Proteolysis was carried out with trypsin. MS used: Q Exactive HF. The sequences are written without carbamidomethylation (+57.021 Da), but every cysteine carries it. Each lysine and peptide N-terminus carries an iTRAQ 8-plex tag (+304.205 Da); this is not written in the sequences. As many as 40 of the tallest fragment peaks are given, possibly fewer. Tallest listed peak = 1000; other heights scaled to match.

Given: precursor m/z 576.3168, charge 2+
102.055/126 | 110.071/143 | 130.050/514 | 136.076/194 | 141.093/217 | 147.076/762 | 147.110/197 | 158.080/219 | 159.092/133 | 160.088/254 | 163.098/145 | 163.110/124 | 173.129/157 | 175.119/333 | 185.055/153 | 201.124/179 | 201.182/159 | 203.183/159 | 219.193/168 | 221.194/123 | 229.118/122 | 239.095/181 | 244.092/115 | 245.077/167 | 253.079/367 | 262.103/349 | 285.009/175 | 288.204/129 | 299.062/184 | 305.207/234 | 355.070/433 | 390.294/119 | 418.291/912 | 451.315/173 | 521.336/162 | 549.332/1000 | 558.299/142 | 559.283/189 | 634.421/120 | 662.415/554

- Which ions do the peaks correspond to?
  y1-NH3 at 130.050, y1 at 147.076, internal LD at 229.118, y2-H2O at 244.092, y2-NH3 at 245.077, y2 at 262.103, a1 at 390.294, b1 at 418.291, a2 at 521.336, b2 at 549.332, a3 at 634.421, b3 at 662.415

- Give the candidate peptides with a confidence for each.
  * LMILDDQ - probable

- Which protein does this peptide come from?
  Glucosylceramidase (C7M84_005259, A0A423TIA5), residues 284 to 290 (shared; other genes: 2).

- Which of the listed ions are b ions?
  b1, b2 and b3.

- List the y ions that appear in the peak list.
  y1 and y2.